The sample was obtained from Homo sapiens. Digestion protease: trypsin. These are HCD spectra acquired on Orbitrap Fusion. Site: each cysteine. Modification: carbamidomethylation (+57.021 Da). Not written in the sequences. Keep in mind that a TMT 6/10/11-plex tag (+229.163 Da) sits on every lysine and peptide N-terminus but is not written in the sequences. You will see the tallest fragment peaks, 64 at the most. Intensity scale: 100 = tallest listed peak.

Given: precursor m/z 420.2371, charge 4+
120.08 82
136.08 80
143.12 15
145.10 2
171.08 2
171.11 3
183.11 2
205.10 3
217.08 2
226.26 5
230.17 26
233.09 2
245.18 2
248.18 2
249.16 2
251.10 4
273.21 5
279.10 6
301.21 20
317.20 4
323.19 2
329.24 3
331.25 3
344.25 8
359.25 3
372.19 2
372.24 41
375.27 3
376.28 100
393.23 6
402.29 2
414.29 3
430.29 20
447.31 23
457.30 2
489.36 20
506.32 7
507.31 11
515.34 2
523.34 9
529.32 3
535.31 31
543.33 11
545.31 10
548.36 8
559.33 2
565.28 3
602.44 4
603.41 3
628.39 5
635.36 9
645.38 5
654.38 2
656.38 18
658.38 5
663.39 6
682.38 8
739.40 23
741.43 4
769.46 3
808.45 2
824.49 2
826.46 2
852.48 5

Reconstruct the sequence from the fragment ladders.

The precursor appears at m/z 420.2371 with charge 4+; its neutral mass is 1676.919 Da.

y ladder as read from the C-terminus, with water plus a proton (19.018) as the base:
y1 376.28: +357.26 = K(+229.16)
y2 447.31: +71.03 = A
y3 548.36: +101.05 = T
y4 663.39: +115.03 = D
y5 826.46: +163.07 = Y
Going from the last y ion to the whole peptide (MH+): 851.47 = a gap (residues unknown)

b series from the N-terminal end, starting value H+ (1.007):
b1 301.21: +300.20 = A with the terminal +229.16
b2 372.24: +71.03 = A
b3 535.31: +163.07 = Y
b4 682.38: +147.07 = F
b5 739.40: +57.02 = G
b6 852.48: +113.08 = L/I

Calculated mass 1676.918 Da; matched peptide AAYFGIYDTAK. Telling L from I takes more than these masses.

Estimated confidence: confident
What each peak is:
- imm F, 120.08
- imm Y, 136.08
- internal GI-28, 143.12
- internal GI, 171.11
- internal FG, 205.10
- internal DT, 217.08
- cleaved tag, 230.17
- internal YD-28, 251.10
- a1, 273.21
- internal YD, 279.10
- b1, 301.21
- y4-18^2, 323.19
- a2, 344.25
- y1-17, 359.25
- b2, 372.24
- y1, 376.28
- y2-17, 430.29
- y2, 447.31
- a3, 507.31
- b3, 535.31
- y3, 548.36
- y4-18, 645.38
- a4, 654.38
- y4, 663.39
- b4, 682.38
- b5, 739.40
- a6, 824.49
- y5, 826.46
- b6, 852.48